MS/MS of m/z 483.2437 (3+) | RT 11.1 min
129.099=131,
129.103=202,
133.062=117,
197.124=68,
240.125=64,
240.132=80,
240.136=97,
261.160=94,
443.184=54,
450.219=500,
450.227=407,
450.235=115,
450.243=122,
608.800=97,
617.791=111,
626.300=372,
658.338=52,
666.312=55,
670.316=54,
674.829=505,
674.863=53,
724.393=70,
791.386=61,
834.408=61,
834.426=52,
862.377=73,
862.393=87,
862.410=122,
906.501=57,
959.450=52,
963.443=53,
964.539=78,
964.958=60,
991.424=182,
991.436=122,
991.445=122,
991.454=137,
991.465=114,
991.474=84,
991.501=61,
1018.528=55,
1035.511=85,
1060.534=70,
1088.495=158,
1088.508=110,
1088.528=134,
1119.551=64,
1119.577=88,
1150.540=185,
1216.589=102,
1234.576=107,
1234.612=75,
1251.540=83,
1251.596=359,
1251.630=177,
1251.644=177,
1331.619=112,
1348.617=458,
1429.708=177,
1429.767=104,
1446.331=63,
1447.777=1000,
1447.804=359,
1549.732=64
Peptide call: VPTDEARAFAEKN 99%
Modified residues: none
Calculated monoisotopic mass: 1446.7103 Da
Share of listed intensity explained: 36%
Backbone bonds with an ion: 7 of 12
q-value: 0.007
Neutral mass: 1446.709 Da
Order taken from the database: A6-E11
Peak labels:
m/z 133.062: y1
m/z 197.124: b2
m/z 261.160: y2
m/z 443.184: internal PTDE
m/z 450.219: y12 3+
m/z 617.791: y11-NH3 2+
m/z 626.300: y11 2+
m/z 658.338: b12 2+
m/z 666.312: y12-NH3 2+
m/z 670.316: internal PTDEAR
m/z 674.829: y12 2+
m/z 906.501: y8
m/z 1018.528: y9-NH3
m/z 1035.511: y9
m/z 1150.540: y10
m/z 1234.576: y11-NH3
m/z 1251.596: y11
m/z 1331.619: y12-NH3
m/z 1348.617: y12

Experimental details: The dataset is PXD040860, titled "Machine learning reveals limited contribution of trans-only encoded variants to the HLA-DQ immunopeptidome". The biological material was derived from Homo sapiens. Sample details: run type: fraction series; strain: IHW09031; material: HLA-homozygous B lymphoblastoid cells; medium: RPMI with 15% fetal bovine serum and sodium pyruvate; extract: HLA-DQ-bound peptides (SPVL3 antibody affinity eluate); fraction: RP-HPLC fraction 17. No protease step here; the peptides were measured undigested. These spectra were measured on TripleTOF 5600.